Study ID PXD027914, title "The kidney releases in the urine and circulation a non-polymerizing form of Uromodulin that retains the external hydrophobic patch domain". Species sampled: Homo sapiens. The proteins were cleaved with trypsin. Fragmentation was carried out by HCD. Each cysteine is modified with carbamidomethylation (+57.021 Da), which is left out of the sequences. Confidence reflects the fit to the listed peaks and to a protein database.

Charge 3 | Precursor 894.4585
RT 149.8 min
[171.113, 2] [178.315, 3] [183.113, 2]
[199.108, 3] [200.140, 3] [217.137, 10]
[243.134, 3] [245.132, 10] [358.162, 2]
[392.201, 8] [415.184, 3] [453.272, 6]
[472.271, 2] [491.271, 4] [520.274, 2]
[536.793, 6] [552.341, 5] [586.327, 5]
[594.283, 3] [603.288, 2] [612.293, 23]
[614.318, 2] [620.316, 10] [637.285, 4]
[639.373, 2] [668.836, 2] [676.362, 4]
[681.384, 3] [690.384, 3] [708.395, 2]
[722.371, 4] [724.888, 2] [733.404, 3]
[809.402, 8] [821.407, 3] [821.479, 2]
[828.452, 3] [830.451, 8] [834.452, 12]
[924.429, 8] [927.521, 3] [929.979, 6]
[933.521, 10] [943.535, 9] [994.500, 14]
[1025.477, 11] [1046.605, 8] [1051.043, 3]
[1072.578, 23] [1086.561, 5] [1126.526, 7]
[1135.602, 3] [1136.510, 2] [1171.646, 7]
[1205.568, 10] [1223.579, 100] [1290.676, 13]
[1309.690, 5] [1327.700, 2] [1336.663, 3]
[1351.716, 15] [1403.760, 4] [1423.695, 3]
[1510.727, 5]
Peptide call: MLFVEPILEVSSLPTTN(+0.98)STTNSATK
Posterior probability: 99%
Not ruled out: n/a
Modified residues: deamidation on N17
Formula: C117H193N27O42S
Precursor mass error: +0.7 ppm
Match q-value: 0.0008
Precursor neutral mass: 2680.354 Da
Order taken from the database: M1-L2, P6-I7, N21-K25
Interpreted peaks:
[171.113, 2][int PT-CO] [178.315, 3][none] [183.113, 2][none]
[199.108, 3][int PT] [200.140, 3][none] [217.137, 10][a2]
[243.134, 3][int LE] [245.132, 10][b2] [358.162, 2][none]
[392.201, 8][b3] [415.184, 3][int PTTN(+0.98)] [453.272, 6][int EPIL]
[472.271, 2][none] [491.271, 4][b4] [520.274, 2][y5]
[536.793, 6][none] [552.341, 5][int PILEV] [586.327, 5][none]
[594.283, 3][none] [603.288, 2][y12-H2O^2] [612.293, 23][y12^2]
[614.318, 2][none] [620.316, 10][b5] [637.285, 4][none]
[639.373, 2][int PILEVS] [668.836, 2][y13^2] [676.362, 4][none]
[681.384, 3][none] [690.384, 3][none] [708.395, 2][none]
[722.371, 4][y7] [724.888, 2][none] [733.404, 3][none]
[809.402, 8][y8] [821.407, 3][none] [821.479, 2][none]
[828.452, 3][none] [830.451, 8][b7] [834.452, 12][none]
[924.429, 8][y9] [927.521, 3][none] [929.979, 6][none]
[933.521, 10][none] [943.535, 9][b8] [994.500, 14][none]
[1025.477, 11][y10] [1046.605, 8][none] [1051.043, 3][none]
[1072.578, 23][b9] [1086.561, 5][none] [1126.526, 7][y11]
[1135.602, 3][none] [1136.510, 2][none] [1171.646, 7][b10]
[1205.568, 10][y12-H2O] [1223.579, 100][y12] [1290.676, 13][none]
[1309.690, 5][none] [1327.700, 2][b12-H2O] [1336.663, 3][y13]
[1351.716, 15][none] [1403.760, 4][none] [1423.695, 3][y14]
[1510.727, 5][y15]